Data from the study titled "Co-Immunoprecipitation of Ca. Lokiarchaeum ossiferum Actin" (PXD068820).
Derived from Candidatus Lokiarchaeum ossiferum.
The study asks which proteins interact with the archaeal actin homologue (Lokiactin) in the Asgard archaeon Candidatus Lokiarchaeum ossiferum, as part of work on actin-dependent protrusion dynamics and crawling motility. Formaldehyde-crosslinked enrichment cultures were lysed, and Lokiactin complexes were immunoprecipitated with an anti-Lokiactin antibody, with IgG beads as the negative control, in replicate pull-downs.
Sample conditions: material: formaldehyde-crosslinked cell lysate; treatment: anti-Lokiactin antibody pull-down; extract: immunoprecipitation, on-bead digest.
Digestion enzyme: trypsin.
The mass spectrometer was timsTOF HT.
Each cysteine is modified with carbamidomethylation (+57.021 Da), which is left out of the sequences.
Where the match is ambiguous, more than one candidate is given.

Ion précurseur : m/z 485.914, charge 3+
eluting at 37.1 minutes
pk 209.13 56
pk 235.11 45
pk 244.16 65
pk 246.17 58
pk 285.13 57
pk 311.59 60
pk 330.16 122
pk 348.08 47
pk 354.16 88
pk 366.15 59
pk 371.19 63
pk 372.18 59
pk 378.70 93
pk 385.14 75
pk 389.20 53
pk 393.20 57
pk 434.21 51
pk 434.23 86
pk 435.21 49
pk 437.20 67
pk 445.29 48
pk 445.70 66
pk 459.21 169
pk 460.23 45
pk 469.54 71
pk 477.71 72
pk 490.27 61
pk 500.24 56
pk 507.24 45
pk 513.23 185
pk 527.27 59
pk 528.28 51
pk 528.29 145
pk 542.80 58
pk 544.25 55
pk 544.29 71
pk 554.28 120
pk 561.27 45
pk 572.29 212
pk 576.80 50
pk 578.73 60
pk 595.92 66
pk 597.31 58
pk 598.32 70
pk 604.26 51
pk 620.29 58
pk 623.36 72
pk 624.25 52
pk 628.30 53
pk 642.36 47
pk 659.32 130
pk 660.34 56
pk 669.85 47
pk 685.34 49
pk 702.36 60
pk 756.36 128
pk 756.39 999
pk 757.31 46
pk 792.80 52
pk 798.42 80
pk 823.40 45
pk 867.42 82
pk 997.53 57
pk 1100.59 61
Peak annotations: 244.16 y2 +PK; 528.29 y4 +FH; 756.39 y6 +PM; 378.70 y6^2; 997.53 y8 +LQ; 628.30 y10^2 +EE; 330.16 b3 +TVE; 459.21 b4 +E; 572.29 b5 +L; 867.42 y7-17; 434.21 y7-17^2; 554.28 b5-18; 544.29 a5; 371.19 internal ELQ; 513.23 internal PMFH
Suggested sequence: TVEELQPMFHPK
Confidence: very strong, 99%
Formula: C66H102N16O19S
Backbone bonds with an ion: 7 of 11
Protein match: Acetate--CoA ligase [ADP-forming] I (NEF87_001703, A0ABY6HPG9)
Location: 5-16
Protein's organism: Candidatus Lokiarchaeum
Observed mass: 1454.720 Da